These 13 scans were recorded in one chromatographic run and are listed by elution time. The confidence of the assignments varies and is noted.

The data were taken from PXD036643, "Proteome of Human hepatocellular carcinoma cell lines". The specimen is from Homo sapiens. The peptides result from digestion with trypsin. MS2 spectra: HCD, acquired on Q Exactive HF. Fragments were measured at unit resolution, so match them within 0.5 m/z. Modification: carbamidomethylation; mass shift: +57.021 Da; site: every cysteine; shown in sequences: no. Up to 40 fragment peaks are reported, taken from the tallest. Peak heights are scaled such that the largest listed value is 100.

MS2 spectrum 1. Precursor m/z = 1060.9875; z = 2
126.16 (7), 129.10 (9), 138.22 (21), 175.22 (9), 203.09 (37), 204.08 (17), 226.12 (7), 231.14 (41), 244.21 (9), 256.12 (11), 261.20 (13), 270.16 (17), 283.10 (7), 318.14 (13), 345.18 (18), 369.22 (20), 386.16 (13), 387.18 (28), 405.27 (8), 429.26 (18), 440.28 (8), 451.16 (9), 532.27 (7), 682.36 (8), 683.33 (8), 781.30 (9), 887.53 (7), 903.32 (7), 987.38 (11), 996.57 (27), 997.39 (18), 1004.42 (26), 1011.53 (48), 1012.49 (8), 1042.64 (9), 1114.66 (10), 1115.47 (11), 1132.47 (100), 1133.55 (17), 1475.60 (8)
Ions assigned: 261.20: y2 | 429.26: y4 | 231.14: b2 | 318.14: b3 | 405.27: b4 | 1011.53: b10 | 781.30: b15^2 | 129.10: y1-H2O | 244.21: y2-NH3 | 996.57: y9-NH3 | 387.18: b4-H2O | 203.09: a2 | 997.39: y9-NH3+i | 1012.49: b10+i
Putative peptide: MVSSLPSTADPSHQTMPANK and a sodium ion in place of a proton (+21.982 Da), position not fixed by the fragments (confidence 40%)

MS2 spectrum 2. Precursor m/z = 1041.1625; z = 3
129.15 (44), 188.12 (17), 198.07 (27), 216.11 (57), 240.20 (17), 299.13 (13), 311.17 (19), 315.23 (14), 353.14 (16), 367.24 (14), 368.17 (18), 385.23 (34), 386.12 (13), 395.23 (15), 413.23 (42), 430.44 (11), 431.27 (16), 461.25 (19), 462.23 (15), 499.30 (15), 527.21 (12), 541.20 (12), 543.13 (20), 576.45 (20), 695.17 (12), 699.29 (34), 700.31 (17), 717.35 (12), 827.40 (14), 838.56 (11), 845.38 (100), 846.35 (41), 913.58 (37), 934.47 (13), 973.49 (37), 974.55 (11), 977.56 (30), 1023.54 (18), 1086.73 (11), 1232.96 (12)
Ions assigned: 461.25: y3 | 576.45: y4 | 845.38: y7 | 973.49: y8 | 1086.73: y9 | 1232.96: y22^2 | 216.11: b2 | 431.27: b4 | 129.15: y1-H2O | 827.40: y7-H2O | 198.07: b2-H2O | 413.23: b4-H2O | 527.21: b5-NH3 | 188.12: a2 | 846.35: y7+i | 974.55: y8+i
Putative peptide: NTNTINN[Deamidated]GTQQQAQSMTTTIKPGDDWKK (confidence 65%); alternatively NTNTIN[Deamidated]NGTQQQAQSMTTTIKPGDDWKK (confidence 10%)

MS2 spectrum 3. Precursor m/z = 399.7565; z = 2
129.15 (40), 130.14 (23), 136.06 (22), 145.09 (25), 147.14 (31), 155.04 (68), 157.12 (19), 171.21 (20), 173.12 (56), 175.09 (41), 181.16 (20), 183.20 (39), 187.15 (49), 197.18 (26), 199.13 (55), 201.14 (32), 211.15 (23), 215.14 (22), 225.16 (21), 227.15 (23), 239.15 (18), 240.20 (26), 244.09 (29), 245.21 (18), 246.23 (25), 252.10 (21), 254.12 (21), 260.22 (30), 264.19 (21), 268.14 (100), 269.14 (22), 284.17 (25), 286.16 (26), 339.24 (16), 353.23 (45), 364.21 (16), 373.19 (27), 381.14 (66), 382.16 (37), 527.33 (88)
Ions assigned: 147.14: y1 | 260.22: y2 | 373.19: y3 | 527.33: y5 | 264.19: y5^2 | 173.12: b2 | 129.15: y1-H2O | 155.04: b2-H2O | 254.12: b3-H2O | 145.09: a2 | 244.09: a3
Putative peptide: ATVPGLLK (confidence 99%)
Precursor mass error: -3.3 ppm
Peptide ends: one end was not made by the enzyme

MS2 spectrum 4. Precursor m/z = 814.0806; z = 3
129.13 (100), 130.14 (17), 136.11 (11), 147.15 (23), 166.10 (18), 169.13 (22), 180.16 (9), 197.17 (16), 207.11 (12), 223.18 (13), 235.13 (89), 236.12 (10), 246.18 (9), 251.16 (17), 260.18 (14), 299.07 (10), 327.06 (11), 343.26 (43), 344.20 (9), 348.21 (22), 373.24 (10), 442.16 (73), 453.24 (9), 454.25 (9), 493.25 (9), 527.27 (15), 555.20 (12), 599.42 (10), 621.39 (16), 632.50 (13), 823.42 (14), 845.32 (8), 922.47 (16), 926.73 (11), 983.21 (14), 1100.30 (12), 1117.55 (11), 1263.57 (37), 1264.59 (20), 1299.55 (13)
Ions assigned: 147.15: y1 | 246.18: y2 | 343.26: y3 | 599.42: y5 | 922.47: y7 | 1263.57: y10 | 632.50: y10^2 | 926.73: y15^2 | 983.21: y16^2 | 1100.30: y18^2 | 129.13: y1-H2O | 453.24: y4-H2O | 454.25: y4-NH3 | 1264.59: y10+i
Putative peptide: IKPHLMSQELPEDWDKQPVK with a sodium ion in place of a proton (+21.982 Da) (unlocalised) (confidence 90%)

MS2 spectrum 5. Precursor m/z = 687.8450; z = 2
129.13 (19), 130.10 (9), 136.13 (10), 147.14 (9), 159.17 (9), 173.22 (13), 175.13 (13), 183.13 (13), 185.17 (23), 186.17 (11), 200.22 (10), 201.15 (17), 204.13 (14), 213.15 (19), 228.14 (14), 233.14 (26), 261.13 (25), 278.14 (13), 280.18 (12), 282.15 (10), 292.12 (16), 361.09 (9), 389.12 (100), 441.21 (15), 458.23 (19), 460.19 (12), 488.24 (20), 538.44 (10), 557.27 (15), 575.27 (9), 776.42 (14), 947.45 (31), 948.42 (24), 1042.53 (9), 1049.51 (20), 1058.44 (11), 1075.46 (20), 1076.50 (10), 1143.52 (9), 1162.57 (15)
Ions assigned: 147.14: y1 | 204.13: y2 | 947.45: y9 | 1075.46: y10 | 538.44: y10^2 | 201.15: b2 | 129.13: y1-H2O | 1058.44: y10-NH3 | 183.13: b2-H2O | 282.15: b3-H2O | 173.22: a2 | 1042.53: a10 | 948.42: y9+i | 1076.50: y10+i
Putative peptide: LSVQGEVSTFTGK with a sodium ion in place of a proton (+21.982 Da) (unlocalised) (confidence 40%)

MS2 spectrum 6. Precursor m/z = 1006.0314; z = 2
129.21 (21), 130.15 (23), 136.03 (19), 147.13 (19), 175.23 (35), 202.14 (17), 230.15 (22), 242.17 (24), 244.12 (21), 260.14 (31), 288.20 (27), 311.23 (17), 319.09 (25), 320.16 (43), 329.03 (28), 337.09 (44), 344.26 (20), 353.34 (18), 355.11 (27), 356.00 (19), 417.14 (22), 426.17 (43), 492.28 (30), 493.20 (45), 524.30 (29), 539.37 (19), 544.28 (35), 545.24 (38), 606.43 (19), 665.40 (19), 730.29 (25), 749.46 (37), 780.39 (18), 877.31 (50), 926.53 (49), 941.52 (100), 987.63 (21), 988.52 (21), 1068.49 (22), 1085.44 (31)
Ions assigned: 147.13: y1 | 260.14: y2 | 730.29: y6 | 926.53: y8 | 337.09: b3 | 1085.44: b11 | 242.17: y2-H2O | 780.39: y15-H2O^2 | 319.09: b3-H2O | 320.16: b3-NH3 | 417.14: b4-NH3 | 544.28: b6-H2O | 545.24: b6-NH3 | 1068.49: b11-NH3
Putative peptide: QAHPAGPPTLDPVNDLQLK (confidence 90%)
Precursor mass error: -2.6 ppm
Peptide ends: one end was not made by the enzyme

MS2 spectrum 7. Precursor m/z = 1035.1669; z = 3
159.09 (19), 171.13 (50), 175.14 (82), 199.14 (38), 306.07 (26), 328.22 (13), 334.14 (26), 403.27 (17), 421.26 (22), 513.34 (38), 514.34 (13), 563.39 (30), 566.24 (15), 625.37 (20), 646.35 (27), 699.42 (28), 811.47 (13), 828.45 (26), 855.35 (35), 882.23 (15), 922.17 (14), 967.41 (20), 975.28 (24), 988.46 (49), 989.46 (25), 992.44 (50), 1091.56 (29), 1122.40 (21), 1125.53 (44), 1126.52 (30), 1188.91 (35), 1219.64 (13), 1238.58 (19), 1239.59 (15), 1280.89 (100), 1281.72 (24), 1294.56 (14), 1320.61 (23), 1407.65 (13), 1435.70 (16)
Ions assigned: 175.14: y1 | 513.34: y4 | 699.42: y6 | 828.45: y7 | 1125.53: y9 | 563.39: y9^2 | 1238.58: y10 | 922.17: y16^2 | 1188.91: y20^2 | 1280.89: y22^2 | 199.14: b2 | 328.22: b3 | 625.37: y5-NH3 | 811.47: y7-NH3 | 1320.61: y11-NH3 | 171.13: a2 | 988.46: y8 or b9 | 514.34: y4+i | 1126.52: y9+i | 1239.59: y10+i
Putative peptide: VVETDPSPYCIVAPDTVIHCEGEPIKR and a sodium ion in place of a proton (+21.982 Da), position not fixed by the fragments (confidence 40%)

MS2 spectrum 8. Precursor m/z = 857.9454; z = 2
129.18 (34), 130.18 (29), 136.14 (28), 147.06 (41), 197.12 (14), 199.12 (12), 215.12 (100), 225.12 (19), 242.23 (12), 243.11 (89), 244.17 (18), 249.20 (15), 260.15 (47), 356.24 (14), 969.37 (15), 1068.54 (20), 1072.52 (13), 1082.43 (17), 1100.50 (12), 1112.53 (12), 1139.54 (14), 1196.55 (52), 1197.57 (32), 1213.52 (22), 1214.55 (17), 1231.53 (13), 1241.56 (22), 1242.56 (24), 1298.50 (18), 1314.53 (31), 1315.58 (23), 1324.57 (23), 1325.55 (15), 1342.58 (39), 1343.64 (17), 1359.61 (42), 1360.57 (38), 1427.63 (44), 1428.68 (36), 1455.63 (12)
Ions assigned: 147.06: y1 | 260.15: y2 | 1082.43: y10 | 1139.54: y11 | 1196.55: y12 | 1359.61: y13 | 243.11: b2 | 1241.56: b12 | 1342.58: b13 | 1455.63: b14 | 129.18: y1-H2O | 242.23: y2-H2O | 225.12: b2-H2O | 1072.52: b11-H2O | 1324.57: b13-H2O | 215.12: a2 | 1213.52: a12 | 356.24: b3 or y3-NH3 | 136.14: Imm-Y | 1197.57: y12+i | 1325.55: b13-H2O+i | 1343.64: b13+i | 1360.57: y13+i
Putative peptide: ELLYGGTSPTAETILK and a sodium ion in place of a proton (+21.982 Da), position not fixed by the fragments (confidence 90%)

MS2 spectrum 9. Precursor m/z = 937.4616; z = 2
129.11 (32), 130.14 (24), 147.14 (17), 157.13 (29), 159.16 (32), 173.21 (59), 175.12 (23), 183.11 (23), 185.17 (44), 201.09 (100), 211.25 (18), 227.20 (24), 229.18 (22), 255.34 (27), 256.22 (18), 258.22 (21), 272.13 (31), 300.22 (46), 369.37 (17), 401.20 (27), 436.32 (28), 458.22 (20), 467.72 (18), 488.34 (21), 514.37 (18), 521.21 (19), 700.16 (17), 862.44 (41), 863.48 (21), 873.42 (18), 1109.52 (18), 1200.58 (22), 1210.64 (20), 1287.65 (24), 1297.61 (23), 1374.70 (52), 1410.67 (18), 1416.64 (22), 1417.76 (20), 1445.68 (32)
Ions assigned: 147.14: y1 | 458.22: y3 | 1200.58: y11 | 1287.65: y12 | 1374.70: y13 | 1445.68: y14 | 201.09: b2 | 300.22: b3 | 1416.64: b15 | 129.11: y1-H2O | 183.11: b2-H2O | 173.21: a2 | 272.13: a3 | 401.20: a4 | 1417.76: b15+i
Putative peptide: SLVEASSSGVSVLSLCEK and a sodium ion in place of a proton (+21.982 Da), position not fixed by the fragments (confidence 40%)

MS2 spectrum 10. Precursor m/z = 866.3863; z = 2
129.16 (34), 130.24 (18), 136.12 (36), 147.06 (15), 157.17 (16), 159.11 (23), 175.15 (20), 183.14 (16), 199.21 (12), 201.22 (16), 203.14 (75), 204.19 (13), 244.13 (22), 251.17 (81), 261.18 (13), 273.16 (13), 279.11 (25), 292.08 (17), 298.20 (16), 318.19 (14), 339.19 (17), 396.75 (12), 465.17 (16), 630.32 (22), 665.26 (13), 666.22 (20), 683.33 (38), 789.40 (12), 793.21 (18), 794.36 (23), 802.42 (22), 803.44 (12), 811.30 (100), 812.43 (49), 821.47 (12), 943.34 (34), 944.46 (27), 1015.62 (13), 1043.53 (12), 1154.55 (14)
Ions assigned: 147.06: y1 | 261.18: y2 | 789.40: y7 | 1154.55: y10 | 279.11: b2 | 465.17: b4 | 943.34: b8 | 129.16: y1-H2O | 244.13: y2-NH3 | 251.17: a2 | 665.26: a6
Putative peptide: FMADIDLDPGCTLNK, carrying a sodium ion in place of a proton (+21.982 Da) at an undetermined site (confidence 90%)

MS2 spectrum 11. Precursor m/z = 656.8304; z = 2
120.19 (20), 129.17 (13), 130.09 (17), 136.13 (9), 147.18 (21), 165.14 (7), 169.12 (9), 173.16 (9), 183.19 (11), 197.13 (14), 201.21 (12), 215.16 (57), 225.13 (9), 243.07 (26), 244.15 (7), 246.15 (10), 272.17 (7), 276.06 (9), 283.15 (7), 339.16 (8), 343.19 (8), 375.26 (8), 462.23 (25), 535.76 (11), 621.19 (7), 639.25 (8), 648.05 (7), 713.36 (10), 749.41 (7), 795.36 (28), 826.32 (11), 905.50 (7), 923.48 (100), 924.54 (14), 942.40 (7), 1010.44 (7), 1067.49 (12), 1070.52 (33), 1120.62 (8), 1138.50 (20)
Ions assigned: 147.18: y1 | 246.15: y2 | 713.36: y6 | 826.32: y7 | 923.48: y8 | 462.23: y8^2 | 1070.52: y9 | 535.76: y9^2 | 243.07: b2 | 1010.44: b8 | 1067.49: b9 | 129.17: y1-H2O | 130.09: y1-NH3 | 905.50: y8-H2O | 225.13: b2-H2O | 215.16: a2 | 1138.50: a10 | 648.05: precursor-H2O^2 | 120.19: Imm-F | 924.54: y8+i
Putative peptide: ELFPIQMEGVK, carrying a sodium ion in place of a proton (+21.982 Da) at an undetermined site (confidence 90%)

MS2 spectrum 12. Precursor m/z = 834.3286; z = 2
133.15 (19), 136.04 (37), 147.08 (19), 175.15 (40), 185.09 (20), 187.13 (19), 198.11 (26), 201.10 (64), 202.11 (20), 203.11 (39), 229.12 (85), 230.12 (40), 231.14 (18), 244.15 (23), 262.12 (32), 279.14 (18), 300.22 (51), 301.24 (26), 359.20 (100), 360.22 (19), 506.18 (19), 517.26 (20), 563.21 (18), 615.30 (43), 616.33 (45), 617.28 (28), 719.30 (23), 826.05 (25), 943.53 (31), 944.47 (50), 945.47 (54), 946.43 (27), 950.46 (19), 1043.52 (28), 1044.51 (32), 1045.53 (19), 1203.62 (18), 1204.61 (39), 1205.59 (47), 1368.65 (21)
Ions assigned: 147.08: y1 | 262.12: y2 | 359.20: y3 | 506.18: y4 | 563.21: y5 | 615.30: y10^2 | 279.14: b2 | 244.15: y2-H2O | 360.22: y3+i
Putative peptide: M[Oxidation]MCNEFFEGFPDK (confidence 60%); alternatively MM[Oxidation]CNEFFEGFPDK (confidence 40%)

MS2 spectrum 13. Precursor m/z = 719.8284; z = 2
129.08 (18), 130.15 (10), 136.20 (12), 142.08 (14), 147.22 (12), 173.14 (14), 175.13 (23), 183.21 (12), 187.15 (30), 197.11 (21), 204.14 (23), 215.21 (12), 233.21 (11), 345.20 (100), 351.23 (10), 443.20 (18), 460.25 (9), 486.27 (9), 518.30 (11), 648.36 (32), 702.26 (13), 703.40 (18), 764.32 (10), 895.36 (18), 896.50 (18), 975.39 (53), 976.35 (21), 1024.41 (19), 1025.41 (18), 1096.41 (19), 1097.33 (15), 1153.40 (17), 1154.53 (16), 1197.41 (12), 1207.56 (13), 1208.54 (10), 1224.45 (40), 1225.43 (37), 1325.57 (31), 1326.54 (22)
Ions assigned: 147.22: y1 | 204.14: y2 | 351.23: y3 | 764.32: y6 | 895.36: y7 | 1024.41: y8 | 1153.40: y9 | 1224.45: y10 | 1325.57: y11 | 215.21: b2 | 975.39: b8 | 129.08: y1-H2O | 197.11: b2-H2O | 187.15: a2 | 1207.56: y10-NH3 or a10 | 136.20: Imm-Y | 976.35: b8+i | 1154.53: y9+i | 1225.43: y10+i | 1326.54: y11+i
Putative peptide: ITAEEMYDIFGK, carrying a sodium ion in place of a proton (+21.982 Da) at an undetermined site (confidence 90%)